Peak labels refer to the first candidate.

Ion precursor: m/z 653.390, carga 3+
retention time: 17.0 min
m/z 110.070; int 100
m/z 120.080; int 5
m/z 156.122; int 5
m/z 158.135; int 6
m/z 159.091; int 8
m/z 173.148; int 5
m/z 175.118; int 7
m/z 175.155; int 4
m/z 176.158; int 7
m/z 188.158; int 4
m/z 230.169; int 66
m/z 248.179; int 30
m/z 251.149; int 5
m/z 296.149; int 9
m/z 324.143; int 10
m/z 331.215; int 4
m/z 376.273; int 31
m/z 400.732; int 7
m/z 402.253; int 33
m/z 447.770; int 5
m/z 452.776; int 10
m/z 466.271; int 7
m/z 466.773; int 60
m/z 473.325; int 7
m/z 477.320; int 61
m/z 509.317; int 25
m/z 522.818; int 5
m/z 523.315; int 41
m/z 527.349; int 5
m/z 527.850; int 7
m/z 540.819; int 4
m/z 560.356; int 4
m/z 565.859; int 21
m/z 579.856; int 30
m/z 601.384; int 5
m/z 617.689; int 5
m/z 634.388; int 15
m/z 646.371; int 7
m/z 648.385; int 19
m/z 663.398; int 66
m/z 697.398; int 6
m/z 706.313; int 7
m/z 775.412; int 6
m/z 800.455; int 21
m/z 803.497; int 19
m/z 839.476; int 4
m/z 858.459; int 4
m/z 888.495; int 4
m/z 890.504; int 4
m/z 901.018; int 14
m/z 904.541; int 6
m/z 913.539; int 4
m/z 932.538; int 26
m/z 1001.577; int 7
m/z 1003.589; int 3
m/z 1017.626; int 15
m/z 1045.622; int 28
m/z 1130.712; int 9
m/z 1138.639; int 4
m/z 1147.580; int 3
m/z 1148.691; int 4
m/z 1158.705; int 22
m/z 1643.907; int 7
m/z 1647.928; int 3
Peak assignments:
* 110.07 = immonium H
* 159.09 = immonium W
* 230.17 = whole tag
* 251.15 = LH internal
* 296.15 = HW-CO internal
* 324.14 = HW internal
* 331.22 = b1
* 376.27 = y1
* 400.73 = y4^2
* 402.25 = b3^2
* 466.77 = b4^2
* 477.32 = y2
* 523.32 = b5^2
* 579.86 = b6^2
* 646.37 = y3-NH3
* 648.39 = b7^2
* 663.40 = y3
* 800.46 = y4
* 803.50 = b3
* 904.54 = a4
* 913.54 = y5
* 932.54 = b4
* 1017.63 = a5
* 1045.62 = b5
* 1130.71 = a6
* 1138.64 = y7-NH3
* 1158.71 = b6
Possible peptides:
1) (+229.16)-TK(+229.16)DELLHWTK(+229.16) (confidence 0.99)
Elemental formula: C82[13C]12H151N18[15N]3O23
Monoisotopic mass: 1957.1605 Da
Explained intensity: 72%
Cleavages seen: 8 of 9

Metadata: They suggest casein labelled with tandem mass tags (TMT) and measured in four runs, possibly as a method or standard test. Cleavage enzyme: trypsin. Fragmented using HCD.